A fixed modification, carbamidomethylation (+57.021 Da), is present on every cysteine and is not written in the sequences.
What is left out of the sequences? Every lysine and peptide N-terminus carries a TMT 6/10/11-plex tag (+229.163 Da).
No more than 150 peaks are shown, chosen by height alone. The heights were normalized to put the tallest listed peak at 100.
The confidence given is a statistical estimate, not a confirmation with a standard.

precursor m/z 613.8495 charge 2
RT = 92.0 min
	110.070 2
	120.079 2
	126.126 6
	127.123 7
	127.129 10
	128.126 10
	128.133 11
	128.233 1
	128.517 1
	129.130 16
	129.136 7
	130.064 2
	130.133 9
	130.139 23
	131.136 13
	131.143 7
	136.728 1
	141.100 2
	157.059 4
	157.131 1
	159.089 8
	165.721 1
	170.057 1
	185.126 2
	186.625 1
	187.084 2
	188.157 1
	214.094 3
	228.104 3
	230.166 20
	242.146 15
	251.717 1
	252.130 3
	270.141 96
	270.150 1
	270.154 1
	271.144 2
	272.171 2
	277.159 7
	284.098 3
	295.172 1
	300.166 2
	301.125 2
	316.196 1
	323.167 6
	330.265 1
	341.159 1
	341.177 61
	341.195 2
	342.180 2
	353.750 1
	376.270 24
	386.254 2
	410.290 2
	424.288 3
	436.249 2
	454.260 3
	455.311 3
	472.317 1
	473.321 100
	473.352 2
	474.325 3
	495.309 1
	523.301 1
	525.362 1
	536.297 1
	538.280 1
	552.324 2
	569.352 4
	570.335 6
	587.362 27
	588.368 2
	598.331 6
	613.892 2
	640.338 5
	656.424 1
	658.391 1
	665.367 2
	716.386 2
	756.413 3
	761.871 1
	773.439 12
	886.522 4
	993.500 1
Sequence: HSWGPGK
Posterior probability: 0.50
Other contenders: HSWGGPK - 0.45
Marked peaks for the leading candidate: imm. H (110.070) | reporter (126.126) | reporter (127.123) | reporter (127.129) | reporter (128.126) | reporter (128.133) | reporter (129.130) | reporter (129.136) | reporter (130.133) | reporter (130.139) | reporter (131.136) | reporter (131.143) | imm. W (159.089) | cleaved tag (230.166) | y1 (376.270) | b2-H2O (436.249) | y4-H2O (569.352) | y4-NH3 (570.335) | y4 (587.362) | y4 isotope (588.368) | y5-NH3 (756.413) | y5 (773.439)

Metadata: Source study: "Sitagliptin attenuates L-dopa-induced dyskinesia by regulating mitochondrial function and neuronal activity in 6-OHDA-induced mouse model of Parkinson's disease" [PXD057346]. Sample source (organism): Mus musculus. The protein sample was treated with trypsin for digestion. Which instrument and fragmentation? Orbitrap Exploris 240 and HCD.